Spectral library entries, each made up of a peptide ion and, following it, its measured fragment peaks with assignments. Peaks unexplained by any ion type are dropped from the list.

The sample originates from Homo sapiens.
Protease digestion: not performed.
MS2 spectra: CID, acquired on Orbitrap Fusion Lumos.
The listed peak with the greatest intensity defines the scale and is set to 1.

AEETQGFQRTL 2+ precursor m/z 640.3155
233.150|0.12 y(2)
389.250|0.58 y(3)
517.310|0.57 y(4)
524.247|0.39 b(9) 2+
540.278|0.24 y(9) 2+
541.229|0.41 b(5)-H2O
559.235|0.31 b(5)
565.763|0.61 b(10)-H2O 2+
574.769|1.00 b(10) 2+
664.379|0.15 y(5)
721.399|0.98 y(6)
763.324|0.26 b(7)
849.455|0.34 y(7)
891.381|0.38 b(8)
950.513|0.24 y(8)
1047.485|0.50 b(9)
P(correct): 99%

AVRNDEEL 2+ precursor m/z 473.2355
243.134|0.19 y(2)-H2O
327.213|0.04 b(3)
398.682|0.12 b(7)-H2O 2+
399.177|0.12 b(7)-NH3 2+
407.688|0.66 b(7) 2+
556.283|0.07 b(5)
685.327|0.34 b(6)
775.361|0.07 y(6)
796.361|0.03 b(7)-H2O
797.349|0.03 b(7)-NH3
814.370|1.00 b(7)
P(correct): 98%

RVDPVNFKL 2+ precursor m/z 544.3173
260.196|0.07 y(2)
276.170|0.10 int. FK
353.193|0.04 b(3)-H2O
371.203|1.00 b(3)
390.212|0.03 int. NFK
407.265|0.05 y(3)
414.721|0.03 b(7) 2+
458.239|0.03 int. PVNF
468.257|0.03 b(4)
469.765|0.03 b(8)-H2O 2+
470.256|0.06 b(8)-NH3 2+
521.313|0.04 y(4)
567.324|0.26 b(5)
586.334|0.09 int. PVNFK
681.366|0.46 b(6)
717.429|0.77 y(6)
800.440|0.08 a(7)
811.413|0.04 b(7)-NH3
828.435|0.80 b(7)
956.531|0.06 b(8)
P(correct): 99%